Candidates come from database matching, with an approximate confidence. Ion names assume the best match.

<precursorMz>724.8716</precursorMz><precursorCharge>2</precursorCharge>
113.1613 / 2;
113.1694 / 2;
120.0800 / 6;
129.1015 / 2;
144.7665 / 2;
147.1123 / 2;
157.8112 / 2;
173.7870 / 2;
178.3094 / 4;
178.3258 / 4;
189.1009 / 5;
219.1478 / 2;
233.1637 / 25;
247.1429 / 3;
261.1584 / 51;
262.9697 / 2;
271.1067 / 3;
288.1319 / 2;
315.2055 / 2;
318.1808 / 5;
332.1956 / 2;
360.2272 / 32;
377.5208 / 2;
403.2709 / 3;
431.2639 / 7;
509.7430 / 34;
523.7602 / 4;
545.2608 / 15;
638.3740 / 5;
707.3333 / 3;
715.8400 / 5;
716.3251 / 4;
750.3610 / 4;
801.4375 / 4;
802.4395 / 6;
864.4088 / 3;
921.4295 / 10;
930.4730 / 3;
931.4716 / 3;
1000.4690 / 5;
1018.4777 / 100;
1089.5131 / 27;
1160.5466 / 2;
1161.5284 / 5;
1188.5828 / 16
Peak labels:
- y1, 147.1123
- y8, 750.3610
- y9, 864.4088
- y10, 921.4295
- y11, 1018.4777
- y11²⁺, 509.7430
- y12, 1089.5131
- y12²⁺, 545.2608
- y13, 1188.5828
- b2, 261.1584
- b3, 360.2272
- b4, 431.2639
- y1-H2O, 129.1015
- y11-H2O, 1000.4690
- a2, 233.1637
- a4, 403.2709
- int. FV-CO, 219.1478
- int. FV, 247.1429
- int. FVA, 318.1808
- F immonium, 120.0800
Possible identities:
  IFVAPGNGGTTTGEK: secure, 99%
PTMs: none; Formula: C63H101N17O22; Calculated mass: 1447.7307 Da; Share of listed intensity explained: 82%; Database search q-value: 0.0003; Organism: Rhodotorula toruloides; Observed mass: 1447.729 Da; Order taken from the database: I1-F2, G8-E14

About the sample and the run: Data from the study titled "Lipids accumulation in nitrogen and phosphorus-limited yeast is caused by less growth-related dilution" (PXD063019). Species listed for the study: Yarrowia lipolytica and Rhodotorula toruloides. Sample conditions: strain: IFO0880; material: cells; method: label-free data-dependent acquisition, Orbitrap Fusion Lumos. Proteolysis: trypsin. Peptides were fragmented with HCD.